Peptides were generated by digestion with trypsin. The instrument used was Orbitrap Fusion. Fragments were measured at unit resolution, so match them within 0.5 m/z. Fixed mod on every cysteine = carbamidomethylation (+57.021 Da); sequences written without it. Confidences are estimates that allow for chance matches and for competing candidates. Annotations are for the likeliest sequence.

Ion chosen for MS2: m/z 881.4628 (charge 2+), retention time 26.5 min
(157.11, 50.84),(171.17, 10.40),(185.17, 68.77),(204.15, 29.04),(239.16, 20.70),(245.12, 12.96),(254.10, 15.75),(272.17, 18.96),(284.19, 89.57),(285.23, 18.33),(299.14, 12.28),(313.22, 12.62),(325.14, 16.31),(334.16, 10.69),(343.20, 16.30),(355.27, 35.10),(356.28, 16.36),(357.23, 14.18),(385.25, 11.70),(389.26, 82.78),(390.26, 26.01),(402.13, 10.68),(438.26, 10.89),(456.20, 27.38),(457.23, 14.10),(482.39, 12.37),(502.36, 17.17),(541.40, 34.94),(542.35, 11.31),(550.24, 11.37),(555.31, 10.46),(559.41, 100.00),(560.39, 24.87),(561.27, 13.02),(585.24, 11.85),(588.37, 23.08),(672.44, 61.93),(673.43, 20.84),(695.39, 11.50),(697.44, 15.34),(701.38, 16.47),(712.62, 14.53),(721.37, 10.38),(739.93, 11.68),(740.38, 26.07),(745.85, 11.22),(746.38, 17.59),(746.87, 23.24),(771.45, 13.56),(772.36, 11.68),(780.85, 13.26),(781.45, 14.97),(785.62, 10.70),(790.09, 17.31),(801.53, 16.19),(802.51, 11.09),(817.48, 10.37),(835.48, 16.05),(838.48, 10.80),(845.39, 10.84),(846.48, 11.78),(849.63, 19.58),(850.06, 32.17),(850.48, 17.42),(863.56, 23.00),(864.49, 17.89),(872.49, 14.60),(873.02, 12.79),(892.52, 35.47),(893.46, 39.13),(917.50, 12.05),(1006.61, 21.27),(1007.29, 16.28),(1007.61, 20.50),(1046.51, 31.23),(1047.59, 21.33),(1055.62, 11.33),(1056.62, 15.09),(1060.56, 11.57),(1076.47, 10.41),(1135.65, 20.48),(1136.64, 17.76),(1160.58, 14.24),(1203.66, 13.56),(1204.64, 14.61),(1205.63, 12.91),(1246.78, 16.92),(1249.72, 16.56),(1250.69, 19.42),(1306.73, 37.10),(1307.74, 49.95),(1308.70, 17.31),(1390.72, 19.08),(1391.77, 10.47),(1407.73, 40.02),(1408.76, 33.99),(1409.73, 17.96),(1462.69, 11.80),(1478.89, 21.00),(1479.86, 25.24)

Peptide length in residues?
Length: 18 residues.

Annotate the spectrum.
204.15: y2 | 389.26: y4 | 502.36: y5 | 559.41: y6 | 672.44: y7 | 835.48: y8 | 892.52: y9 | 1006.61: y10 | 1135.65: y11 | 1249.72: y12 | 1306.73: y13 | 1407.73: y14 | 1478.89: y15 | 739.93: y15++ | 185.17: b2 | 284.19: b3 | 355.27: b4 | 456.20: b5 | 1203.66: b12 | 541.40: y6-H2O | 817.48: y8-H2O | 1390.72: y14-NH3 | 438.26: b5-H2O | 157.11: a2 | 872.49: precursor-H2O++ | 390.26: y4 isotope | 560.39: y6 isotope | 673.43: y7 isotope | 1136.64: y11 isotope | 1391.77: y14-NH3 isotope | 1408.76: y14 isotope

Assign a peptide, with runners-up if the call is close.
AIVATGNENGYLGIGQGK
ID confidence: near certain, 99%

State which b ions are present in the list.
b2, b3, b4, b5 and b12.